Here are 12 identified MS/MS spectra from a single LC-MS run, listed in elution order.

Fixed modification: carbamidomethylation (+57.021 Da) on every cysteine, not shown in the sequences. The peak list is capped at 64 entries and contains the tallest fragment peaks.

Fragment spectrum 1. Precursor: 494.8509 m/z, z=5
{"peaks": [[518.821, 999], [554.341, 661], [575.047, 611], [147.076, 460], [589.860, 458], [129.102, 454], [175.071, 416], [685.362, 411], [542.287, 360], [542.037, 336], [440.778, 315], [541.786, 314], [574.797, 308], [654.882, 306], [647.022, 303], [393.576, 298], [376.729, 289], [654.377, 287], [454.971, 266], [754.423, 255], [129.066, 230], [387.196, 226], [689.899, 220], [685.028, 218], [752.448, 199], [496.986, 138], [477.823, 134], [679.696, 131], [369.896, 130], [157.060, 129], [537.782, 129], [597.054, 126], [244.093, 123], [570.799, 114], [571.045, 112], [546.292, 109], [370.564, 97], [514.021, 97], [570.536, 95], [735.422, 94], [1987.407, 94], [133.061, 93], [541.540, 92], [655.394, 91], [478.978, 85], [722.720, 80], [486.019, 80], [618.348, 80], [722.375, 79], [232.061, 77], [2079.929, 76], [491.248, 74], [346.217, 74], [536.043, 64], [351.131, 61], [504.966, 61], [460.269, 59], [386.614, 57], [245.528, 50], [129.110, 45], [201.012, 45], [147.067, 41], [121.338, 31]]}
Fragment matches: y6 = 655.394; y7 = 752.448; y7²⁺ = 376.729; y8²⁺ = 440.778; y10²⁺ = 518.821; y10³⁺ = 346.217; y11²⁺ = 554.341; y11³⁺ = 369.896; y12²⁺ = 589.860; y12³⁺ = 393.576; y13²⁺ = 654.377; y14²⁺ = 689.899; y14³⁺ = 460.269; y15²⁺ = 754.423; y20³⁺ = 685.028; b2 = 175.071; y7-NH3 = 735.422; b2-H2O = 157.060; a2 = 147.076; p-H2O⁵⁺ = 491.248; AG internal = 129.066; DQ internal = 244.093; y13²⁺ isotope = 654.882; y20³⁺ isotope = 685.362
Candidate sequences:
#1 SSDQDSTNKEAEAAGVKPAGVRPR 0.90
Bond coverage: 11 of 23; Organism: Homo sapiens

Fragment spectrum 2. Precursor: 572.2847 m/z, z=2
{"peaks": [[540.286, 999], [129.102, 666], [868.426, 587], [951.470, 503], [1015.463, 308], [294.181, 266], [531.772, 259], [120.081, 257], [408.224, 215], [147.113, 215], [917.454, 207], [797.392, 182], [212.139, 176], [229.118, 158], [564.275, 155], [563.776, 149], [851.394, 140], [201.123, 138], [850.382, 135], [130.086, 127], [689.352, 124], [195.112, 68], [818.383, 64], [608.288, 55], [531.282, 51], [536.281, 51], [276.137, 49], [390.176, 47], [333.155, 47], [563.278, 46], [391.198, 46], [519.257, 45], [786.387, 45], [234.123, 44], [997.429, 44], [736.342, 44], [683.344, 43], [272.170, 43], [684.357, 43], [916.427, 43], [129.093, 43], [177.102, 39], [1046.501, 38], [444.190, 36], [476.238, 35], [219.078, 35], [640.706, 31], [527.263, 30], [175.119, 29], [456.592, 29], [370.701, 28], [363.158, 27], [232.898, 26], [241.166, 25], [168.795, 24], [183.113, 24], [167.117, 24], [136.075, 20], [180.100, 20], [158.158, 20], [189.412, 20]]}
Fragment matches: y1 = 147.113; y2 = 294.181; y3 = 408.224; y4 = 536.281; y5 = 683.344; y6 = 797.392; y7 = 868.426; y8 = 1015.463; b2 = 276.137; b5 = 608.288; b6 = 736.342; b7 = 850.382; y1-H2O = 129.102; y1-NH3 = 130.086; y3-NH3 = 391.198; y4-NH3 = 519.257; y7-NH3 = 851.394; y8-CH4SO = 951.470; b2-CH4SO = 212.139; b4-NH3 = 444.190; b7-CH4SO = 786.387; p-CH4SO²⁺ = 540.286; p-H2O²⁺ = 563.278; p-NH3²⁺ = 563.776; M[Oxidation]A internal = 219.078; ANF internal = 333.155; NFQ internal = 390.176; imm(F) = 120.081; p-NH3²⁺ isotope = 564.275
Candidate sequences:
#1 KM[Oxidation]ANFQNFK 0.99
Bond coverage: 8 of 8; Organism: Homo sapiens

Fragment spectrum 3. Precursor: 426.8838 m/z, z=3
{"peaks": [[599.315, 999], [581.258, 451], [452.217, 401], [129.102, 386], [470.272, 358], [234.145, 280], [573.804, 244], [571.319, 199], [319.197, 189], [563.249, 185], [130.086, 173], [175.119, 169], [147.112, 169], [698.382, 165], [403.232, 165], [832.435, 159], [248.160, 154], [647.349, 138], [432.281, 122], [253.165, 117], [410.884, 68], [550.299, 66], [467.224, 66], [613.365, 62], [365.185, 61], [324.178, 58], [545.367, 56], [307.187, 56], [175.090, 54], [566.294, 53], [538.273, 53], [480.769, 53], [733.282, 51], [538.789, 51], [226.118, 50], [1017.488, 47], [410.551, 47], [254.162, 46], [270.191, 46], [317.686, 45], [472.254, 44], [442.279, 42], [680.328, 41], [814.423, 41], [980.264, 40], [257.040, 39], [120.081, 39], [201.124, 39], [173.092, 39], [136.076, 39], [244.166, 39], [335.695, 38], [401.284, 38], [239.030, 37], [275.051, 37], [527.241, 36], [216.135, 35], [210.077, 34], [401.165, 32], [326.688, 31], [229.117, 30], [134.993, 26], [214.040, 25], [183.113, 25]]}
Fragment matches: y1 = 147.112; y2 = 234.145; y3 = 365.185; y4 = 452.217; y5 = 581.258; y6 = 680.328; b2 = 270.191; b4 = 470.272; b5 = 599.315; b6 = 698.382; y1-H2O = 129.102; y1-NH3 = 130.086; y2-H2O = 216.135; y5-H2O = 563.249; b2-NH3 = 253.165; a4 = 442.279; a5 = 571.319; EV-CO internal = 201.124; EV internal = 229.117
Candidate sequences:
#1 LRAEEVESMSK 0.99
Bond coverage: 8 of 10; Organism: Homo sapiens

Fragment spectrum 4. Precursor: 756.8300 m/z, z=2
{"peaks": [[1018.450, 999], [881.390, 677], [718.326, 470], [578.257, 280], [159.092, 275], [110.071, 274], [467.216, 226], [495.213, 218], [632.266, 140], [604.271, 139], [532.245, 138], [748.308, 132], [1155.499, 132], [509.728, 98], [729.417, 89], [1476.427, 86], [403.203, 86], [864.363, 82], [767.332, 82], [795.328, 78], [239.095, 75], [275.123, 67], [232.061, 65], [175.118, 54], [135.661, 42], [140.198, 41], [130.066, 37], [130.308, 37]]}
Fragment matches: y1 = 175.118; y3 = 403.203; y4 = 532.245; y5 = 718.326; y6 = 881.390; y7 = 1018.450; y7²⁺ = 509.728; y8 = 1155.499; y8²⁺ = 578.257; b4 = 495.213; b5 = 632.266; b6 = 795.328; y6-NH3 = 864.363; a4 = 467.216; a5 = 604.271; a6 = 767.332; p-NH3²⁺ = 748.308; HH internal = 275.123; imm(H) = 110.071; imm(W) = 159.092
Candidate sequences:
#1 GNWHHYWENNR 0.99
Bond coverage: 7 of 10; Organism: Homo sapiens

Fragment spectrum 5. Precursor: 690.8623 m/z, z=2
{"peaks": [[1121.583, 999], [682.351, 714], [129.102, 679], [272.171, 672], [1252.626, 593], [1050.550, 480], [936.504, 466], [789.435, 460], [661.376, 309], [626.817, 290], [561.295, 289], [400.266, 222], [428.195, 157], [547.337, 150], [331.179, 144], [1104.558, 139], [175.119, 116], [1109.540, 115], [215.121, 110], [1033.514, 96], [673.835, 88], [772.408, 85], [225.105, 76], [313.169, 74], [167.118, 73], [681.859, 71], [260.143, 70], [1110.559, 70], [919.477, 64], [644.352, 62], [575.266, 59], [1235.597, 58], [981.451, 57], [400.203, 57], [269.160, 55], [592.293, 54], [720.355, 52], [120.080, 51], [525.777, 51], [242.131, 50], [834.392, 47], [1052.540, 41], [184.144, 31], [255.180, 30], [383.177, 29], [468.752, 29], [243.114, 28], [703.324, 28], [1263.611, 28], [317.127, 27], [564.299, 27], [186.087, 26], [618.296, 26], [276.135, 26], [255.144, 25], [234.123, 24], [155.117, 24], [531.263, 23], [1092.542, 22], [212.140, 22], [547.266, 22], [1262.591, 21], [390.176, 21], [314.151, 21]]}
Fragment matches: y1 = 175.119; y2 = 272.171; y3 = 400.266; y4 = 547.337; y5 = 661.376; y6 = 789.435; y7 = 936.504; y7²⁺ = 468.752; y8 = 1050.550; y8²⁺ = 525.777; y9 = 1121.583; y9²⁺ = 561.295; y10 = 1252.626; y10²⁺ = 626.817; b2 = 260.143; b3 = 331.179; b5 = 592.293; b6 = 720.355; b7 = 834.392; b8 = 981.451; y2-NH3 = 255.144; y5-NH3 = 644.352; y6-NH3 = 772.408; y7-NH3 = 919.477; y8-NH3 = 1033.514; y9-NH3 = 1104.558; y10-NH3 = 1235.597; y10-NH3²⁺ = 618.296; b2-H2O = 242.131; b2-NH3 = 243.114; b3-H2O = 313.169; b3-NH3 = 314.151; b4-NH3 = 428.195; b5-NH3 = 575.266; b6-NH3 = 703.324; a5 = 564.299; p-H2O²⁺ = 681.859; p-NH3²⁺ = 682.351; AN internal = 186.087; FQ internal = 276.135; MAN internal = 317.127; NFQ internal = 390.176; imm(F) = 120.080
Candidate sequences:
#1 KMANFQNFKPR 0.99
Bond coverage: 10 of 10; Organism: Homo sapiens

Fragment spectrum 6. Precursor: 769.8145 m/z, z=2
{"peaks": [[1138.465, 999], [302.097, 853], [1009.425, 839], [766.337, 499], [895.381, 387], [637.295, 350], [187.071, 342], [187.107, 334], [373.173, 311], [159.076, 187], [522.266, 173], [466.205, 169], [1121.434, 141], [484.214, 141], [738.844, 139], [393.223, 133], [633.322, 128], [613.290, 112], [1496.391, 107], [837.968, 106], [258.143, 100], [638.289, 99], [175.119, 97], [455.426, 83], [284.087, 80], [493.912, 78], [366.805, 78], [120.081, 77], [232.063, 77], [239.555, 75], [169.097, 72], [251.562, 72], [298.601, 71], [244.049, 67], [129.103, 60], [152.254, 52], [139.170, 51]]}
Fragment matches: y1 = 175.119; y3 = 393.223; y4 = 522.266; y5 = 637.295; y6 = 766.337; y7 = 895.381; y8 = 1009.425; y9 = 1138.465; b2 = 187.071; b3 = 302.097; y9-NH3 = 1121.434; b3-H2O = 284.087; a2 = 159.076; imm(F) = 120.081
Candidate sequences:
#1 GEDVENEEDEFAR 0.99
Bond coverage: 10 of 12; Organism: Homo sapiens

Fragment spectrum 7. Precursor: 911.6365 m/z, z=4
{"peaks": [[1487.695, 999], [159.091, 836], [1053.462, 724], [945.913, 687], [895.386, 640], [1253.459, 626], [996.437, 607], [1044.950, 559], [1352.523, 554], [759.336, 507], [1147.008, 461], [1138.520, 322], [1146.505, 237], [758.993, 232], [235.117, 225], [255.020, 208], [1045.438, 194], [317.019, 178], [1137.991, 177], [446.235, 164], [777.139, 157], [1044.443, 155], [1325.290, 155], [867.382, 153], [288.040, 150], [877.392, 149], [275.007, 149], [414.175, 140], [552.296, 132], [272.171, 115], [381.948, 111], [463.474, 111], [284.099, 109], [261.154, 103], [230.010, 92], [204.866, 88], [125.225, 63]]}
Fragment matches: y3 = 261.154; y5 = 446.235; y16²⁺ = 759.336; y19²⁺ = 895.386; y20²⁺ = 945.913; y21²⁺ = 996.437; y22²⁺ = 1053.462; y23²⁺ = 1146.505; b2 = 235.117; b11 = 1253.459; b12 = 1352.523; y22-H2O²⁺ = 1044.443; y22-NH3²⁺ = 1044.950; y23-NH3²⁺ = 1137.991; imm(W) = 159.091; y23²⁺ isotope = 1147.008
Candidate sequences:
#1 HPSWEEEEDGGVWNTTGSQGSASSHNSASWGQGGK 0.90
Bond coverage: 10 of 34; Organism: Homo sapiens

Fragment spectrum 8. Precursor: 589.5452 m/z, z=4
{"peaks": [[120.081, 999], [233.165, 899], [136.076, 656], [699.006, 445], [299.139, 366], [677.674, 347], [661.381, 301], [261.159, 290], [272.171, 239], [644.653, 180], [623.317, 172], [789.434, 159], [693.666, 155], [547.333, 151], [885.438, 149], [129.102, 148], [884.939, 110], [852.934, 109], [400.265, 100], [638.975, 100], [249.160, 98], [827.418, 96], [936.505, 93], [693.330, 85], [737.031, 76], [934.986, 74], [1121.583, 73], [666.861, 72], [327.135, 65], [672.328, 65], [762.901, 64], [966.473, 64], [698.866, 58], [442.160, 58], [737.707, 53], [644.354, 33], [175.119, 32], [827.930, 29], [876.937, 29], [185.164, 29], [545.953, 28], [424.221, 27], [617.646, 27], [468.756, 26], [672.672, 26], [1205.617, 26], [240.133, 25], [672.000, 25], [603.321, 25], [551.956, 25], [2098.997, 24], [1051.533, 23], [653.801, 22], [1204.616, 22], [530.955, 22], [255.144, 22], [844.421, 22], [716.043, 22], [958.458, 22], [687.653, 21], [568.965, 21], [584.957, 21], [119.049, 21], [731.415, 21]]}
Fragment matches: y1 = 175.119; y2 = 272.171; y3 = 400.265; y4 = 547.333; y5 = 661.381; y6 = 789.434; y7 = 936.505; y7²⁺ = 468.756; y9 = 1121.583; y11²⁺ = 698.866; y12²⁺ = 762.901; y13²⁺ = 827.418; y13³⁺ = 551.956; y14²⁺ = 884.939; y15²⁺ = 966.473; y15³⁺ = 644.653; y16³⁺ = 699.006; b2 = 261.159; b3 = 424.221; y2-NH3 = 255.144; y5-NH3 = 644.354; y10-CH4SO = 1204.616; y11-CH4SO²⁺ = 666.861; a2 = 233.165; YY-CO internal = 299.139; YY internal = 327.135; YYD internal = 442.160; imm(F) = 120.081; imm(Y) = 136.076; y14²⁺ isotope = 885.438; y10-CH4SO isotope = 1205.617
Candidate sequences:
#1 FLYYDEKKM[Oxidation]ANFQNFKPR 0.99
Bond coverage: 14 of 17; Organism: Homo sapiens

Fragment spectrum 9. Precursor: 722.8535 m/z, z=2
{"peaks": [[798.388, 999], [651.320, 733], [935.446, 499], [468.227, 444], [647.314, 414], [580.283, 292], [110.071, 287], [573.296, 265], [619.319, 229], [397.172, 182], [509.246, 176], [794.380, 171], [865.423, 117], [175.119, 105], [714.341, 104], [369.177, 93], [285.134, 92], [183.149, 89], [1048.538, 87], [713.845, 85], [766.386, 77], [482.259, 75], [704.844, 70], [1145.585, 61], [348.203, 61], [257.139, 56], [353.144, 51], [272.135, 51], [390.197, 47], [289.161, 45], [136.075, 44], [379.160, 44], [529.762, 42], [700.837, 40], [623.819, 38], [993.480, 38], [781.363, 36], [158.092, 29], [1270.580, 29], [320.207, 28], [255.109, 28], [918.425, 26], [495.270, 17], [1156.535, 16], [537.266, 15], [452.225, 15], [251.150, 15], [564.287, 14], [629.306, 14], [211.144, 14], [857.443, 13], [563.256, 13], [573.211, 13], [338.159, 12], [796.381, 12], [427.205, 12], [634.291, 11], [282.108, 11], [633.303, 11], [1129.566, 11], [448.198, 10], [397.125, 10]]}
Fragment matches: y1 = 175.119; y2 = 289.161; y3 = 452.225; y4 = 509.246; y5 = 580.283; y6 = 651.320; y7 = 798.388; y8 = 935.446; y8²⁺ = 468.227; y9 = 1048.538; y10 = 1145.585; y10²⁺ = 573.296; y11²⁺ = 623.819; b4 = 397.172; b6 = 647.314; b7 = 794.380; b8 = 865.423; b10 = 993.480; b11 = 1156.535; b12 = 1270.580; y1-NH3 = 158.092; y2-NH3 = 272.135; y5-NH3 = 563.256; y6-NH3 = 634.291; y7-NH3 = 781.363; y8-NH3 = 918.425; b3-H2O = 282.108; b4-H2O = 379.160; b6-H2O = 629.306; a4 = 369.177; a6 = 619.319; a7 = 766.386; p-H2O²⁺ = 713.845; p-NH3²⁺ = 714.341; PL-CO internal = 183.149; PL internal = 211.144; LH internal = 251.150; HF-CO internal = 257.139; HF internal = 285.134; PLH internal = 348.203; PLHF internal = 495.270; imm(H) = 110.071; imm(Y) = 136.075
Candidate sequences:
#1 [Gln->pyro-Glu]-QSTPLHFAAGYNR 0.99
Bond coverage: 11 of 12; Organism: Homo sapiens

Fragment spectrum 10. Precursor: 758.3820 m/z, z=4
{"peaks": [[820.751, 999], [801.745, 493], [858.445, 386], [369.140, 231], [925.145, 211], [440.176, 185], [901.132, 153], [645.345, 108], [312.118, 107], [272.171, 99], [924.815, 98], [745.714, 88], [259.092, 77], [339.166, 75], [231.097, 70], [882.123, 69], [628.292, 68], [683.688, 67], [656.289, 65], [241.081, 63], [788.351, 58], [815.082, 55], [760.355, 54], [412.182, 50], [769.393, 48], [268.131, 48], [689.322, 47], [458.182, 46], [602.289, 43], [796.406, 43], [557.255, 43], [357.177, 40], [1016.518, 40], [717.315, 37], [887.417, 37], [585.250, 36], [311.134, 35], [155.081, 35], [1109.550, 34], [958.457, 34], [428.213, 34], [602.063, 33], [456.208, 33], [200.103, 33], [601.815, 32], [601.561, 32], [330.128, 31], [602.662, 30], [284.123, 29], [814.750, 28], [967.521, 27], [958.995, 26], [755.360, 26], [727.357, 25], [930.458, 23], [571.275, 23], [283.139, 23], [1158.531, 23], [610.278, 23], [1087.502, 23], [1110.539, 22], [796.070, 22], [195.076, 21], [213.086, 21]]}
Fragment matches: y2 = 272.171; y16²⁺ = 967.521; y16³⁺ = 645.345; y17³⁺ = 683.688; y18³⁺ = 745.714; y19³⁺ = 769.393; y20³⁺ = 801.745; y21³⁺ = 820.751; y22³⁺ = 858.445; y23³⁺ = 882.123; y24³⁺ = 901.132; y25³⁺ = 924.815; b2 = 259.092; b3 = 330.128; b6 = 571.275; b7 = 628.292; y16-NH3²⁺ = 958.995; y17-NH3²⁺ = 1016.518; y18-NH3²⁺ = 1109.550; b2-H2O = 241.081; b3-H2O = 312.118; b4-H2O = 369.140; b5-H2O = 440.176; b7-H2O = 610.278; a2 = 231.097; GP internal = 155.081; AGA internal = 200.103; y25³⁺ isotope = 925.145
Candidate sequences:
#1 EEAGALGPAWDESQLRSYSFPTRPIPR 0.90
Bond coverage: 11 of 26; Organism: Homo sapiens

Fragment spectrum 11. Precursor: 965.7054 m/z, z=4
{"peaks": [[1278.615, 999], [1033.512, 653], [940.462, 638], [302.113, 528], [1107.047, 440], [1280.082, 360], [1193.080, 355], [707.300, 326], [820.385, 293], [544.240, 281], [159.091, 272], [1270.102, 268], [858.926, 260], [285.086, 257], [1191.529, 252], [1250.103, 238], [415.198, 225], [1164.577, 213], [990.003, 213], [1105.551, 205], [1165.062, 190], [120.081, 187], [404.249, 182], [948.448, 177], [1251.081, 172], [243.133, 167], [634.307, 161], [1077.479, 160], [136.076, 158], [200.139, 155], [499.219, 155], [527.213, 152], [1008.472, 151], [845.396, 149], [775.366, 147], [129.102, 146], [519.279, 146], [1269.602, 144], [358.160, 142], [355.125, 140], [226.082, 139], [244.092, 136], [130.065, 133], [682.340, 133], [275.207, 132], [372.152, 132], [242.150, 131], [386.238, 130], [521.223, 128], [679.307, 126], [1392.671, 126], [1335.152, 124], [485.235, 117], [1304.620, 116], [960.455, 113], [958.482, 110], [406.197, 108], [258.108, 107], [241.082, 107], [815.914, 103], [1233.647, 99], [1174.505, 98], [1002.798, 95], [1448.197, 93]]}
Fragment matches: y2 = 275.207; y3 = 404.249; y4 = 519.279; y5 = 682.340; y6 = 845.396; y7 = 958.482; y8 = 1105.551; y9 = 1233.647; y14²⁺ = 858.926; y15²⁺ = 940.462; y16²⁺ = 990.003; y17²⁺ = 1033.512; y18²⁺ = 1107.047; y19²⁺ = 1164.577; y20²⁺ = 1193.080; y21²⁺ = 1250.103; y22²⁺ = 1278.615; y23²⁺ = 1335.152; b2 = 302.113; b3 = 415.198; b4 = 544.240; b5 = 707.300; b6 = 820.385; b7 = 948.448; b8 = 1077.479; b9 = 1191.529; b10 = 1304.620; y1-H2O = 129.102; y3-H2O = 386.238; y22-H2O²⁺ = 1269.602; y22-NH3²⁺ = 1270.102; y25-NH3²⁺ = 1448.197; b9-NH3 = 1174.505; a5 = 679.307; EN-H2O internal = 226.082; LQ internal = 242.150; LE internal = 243.133; EN internal = 244.092; QE internal = 258.108; DLE internal = 358.160; QEN internal = 372.152; LEY internal = 406.197; LQEN internal = 485.235; DLEY internal = 521.223; imm(F) = 120.081; imm(Y) = 136.076; imm(W) = 159.091
Candidate sequences:
#1 WDLEYLQENIGNGDFSVYSASTHKFLYYDEKK 0.99
Bond coverage: 25 of 31; Organism: Homo sapiens

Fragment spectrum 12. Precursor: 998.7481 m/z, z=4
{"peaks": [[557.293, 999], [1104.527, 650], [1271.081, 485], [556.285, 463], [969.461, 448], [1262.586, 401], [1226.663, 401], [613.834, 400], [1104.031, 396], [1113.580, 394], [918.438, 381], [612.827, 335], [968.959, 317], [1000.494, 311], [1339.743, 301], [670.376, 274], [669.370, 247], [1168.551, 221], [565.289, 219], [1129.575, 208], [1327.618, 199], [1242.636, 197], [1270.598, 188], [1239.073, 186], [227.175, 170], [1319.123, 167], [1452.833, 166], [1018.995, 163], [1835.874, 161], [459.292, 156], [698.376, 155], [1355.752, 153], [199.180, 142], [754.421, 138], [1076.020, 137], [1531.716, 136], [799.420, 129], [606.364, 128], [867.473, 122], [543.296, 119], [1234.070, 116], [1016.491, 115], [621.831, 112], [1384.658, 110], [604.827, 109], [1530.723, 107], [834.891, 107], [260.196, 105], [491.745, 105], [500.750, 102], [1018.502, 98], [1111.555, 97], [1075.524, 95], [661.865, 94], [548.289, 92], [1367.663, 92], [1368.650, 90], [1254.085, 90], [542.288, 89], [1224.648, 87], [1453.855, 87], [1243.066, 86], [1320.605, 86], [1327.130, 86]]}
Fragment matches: y2 = 260.196; y4 = 459.292; y5 = 606.364; y7 = 867.473; y11 = 1367.663; y12 = 1530.723; y15 = 1835.874; y15²⁺ = 918.438; y16²⁺ = 968.959; y17²⁺ = 1018.502; y18²⁺ = 1075.524; y19²⁺ = 1104.031; y20²⁺ = 1168.551; y23²⁺ = 1327.130; b6 = 698.376; b7 = 799.420; b9 = 1000.494; b9²⁺ = 500.750; b10 = 1113.580; b10²⁺ = 557.293; b11 = 1226.663; b11²⁺ = 613.834; b12 = 1339.743; b12²⁺ = 670.376; b13 = 1452.833; b9-H2O²⁺ = 491.745; b10-H2O²⁺ = 548.289; b11-H2O²⁺ = 604.827; b12-NH3²⁺ = 661.865; LL-CO internal = 199.180; LL internal = 227.175; y16²⁺ isotope = 969.461; y17²⁺ isotope = 1018.995; y18²⁺ isotope = 1076.020; y19²⁺ isotope = 1104.527; y12 isotope = 1531.716
Candidate sequences:
#1 RGWGQLTSNLLLIGM[Oxidation]EGNVTPAHYDEQQNFFAQIK 0.99
Bond coverage: 19 of 34; Organism: Homo sapiens

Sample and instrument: Source organism: Homo sapiens. Cleaved with trypsin. The peptide ions were fragmented by HCD.